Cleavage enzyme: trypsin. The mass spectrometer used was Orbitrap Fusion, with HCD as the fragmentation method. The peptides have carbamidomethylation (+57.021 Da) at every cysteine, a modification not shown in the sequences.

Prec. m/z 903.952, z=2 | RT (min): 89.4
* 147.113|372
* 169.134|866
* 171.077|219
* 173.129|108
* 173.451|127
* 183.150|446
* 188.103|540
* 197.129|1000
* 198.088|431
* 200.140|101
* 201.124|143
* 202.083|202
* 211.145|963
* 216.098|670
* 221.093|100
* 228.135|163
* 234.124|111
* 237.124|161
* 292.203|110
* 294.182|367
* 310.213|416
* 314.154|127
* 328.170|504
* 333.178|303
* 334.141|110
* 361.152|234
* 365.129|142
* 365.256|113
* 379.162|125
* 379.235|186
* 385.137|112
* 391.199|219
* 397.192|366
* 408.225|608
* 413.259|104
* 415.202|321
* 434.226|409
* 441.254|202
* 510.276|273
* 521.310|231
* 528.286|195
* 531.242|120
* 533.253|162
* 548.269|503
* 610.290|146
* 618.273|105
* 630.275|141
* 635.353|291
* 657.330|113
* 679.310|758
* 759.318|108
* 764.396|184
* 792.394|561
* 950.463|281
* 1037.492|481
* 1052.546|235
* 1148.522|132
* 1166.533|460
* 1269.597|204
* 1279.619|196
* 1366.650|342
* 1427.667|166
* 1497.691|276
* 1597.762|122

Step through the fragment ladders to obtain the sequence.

The uncharged mass of the precursor at m/z 903.952 (2+) is 1805.889 Da.

y series, reading in from the C-terminus, initial value water plus a proton (19.018):
y1 147.113: +128.095 = K
y2 294.182: +147.069 = F
y3 408.225: +114.043 = N
y4 521.310: +113.085 = L/I
y5 635.353: +114.043 = N
y6 764.396: +129.043 = E
y 950.463: +186.067 = tentatively W, or A + D, or E + G, order unknown
y 1037.492: +87.029 = S
y 1166.533: +129.041 = E
y 1279.619: +113.086 = L/I
y 1366.650: +87.031 = S
y 1497.691: +131.041 = M
End of the y ladder to MH+: 309.21 = an unresolved gap

Reading the b ions from the N-terminus, with a proton (1.007) as the start:
b2 211.145: +210.138 = tentatively L/I + P, order unknown
b3 310.213: +99.068 = V
b4 441.254: +131.041 = M
b5 528.286: +87.032 = S

So far the sequence reads <gap 210.138>VMSLES<gap 186.067>ENLNFK, with masses in place of the unread parts. Leu and Ile weigh the same, so both are written L.

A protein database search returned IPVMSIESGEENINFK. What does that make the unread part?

- IP: calculated 210.137, observed 210.138
- GE: calculated 186.064, observed 186.067
Calculated mass 1805.887 Da; observed 1805.889 Da.

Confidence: 99%
Fragment assignments:
147.11 → y_1
294.18 → y_2
408.23 → y_3
521.31 → y_4
635.35 → y_5
764.40 → y_6
950.46 → y_8
1037.49 → y_9
1166.53 → y_10
1279.62 → y_11
1366.65 → y_12
1497.69 → y_13
211.15 → b_2
310.21 → b_3
441.25 → b_4
528.29 → b_5
391.20 → y_3-NH3
1148.52 → y_10-H2O
292.20 → b_3-H2O
510.28 → b_5-H2O
183.15 → a_2
413.26 → a_4
328.17 → int PVM
415.20 → int PVMS
657.33 → int PVMSIE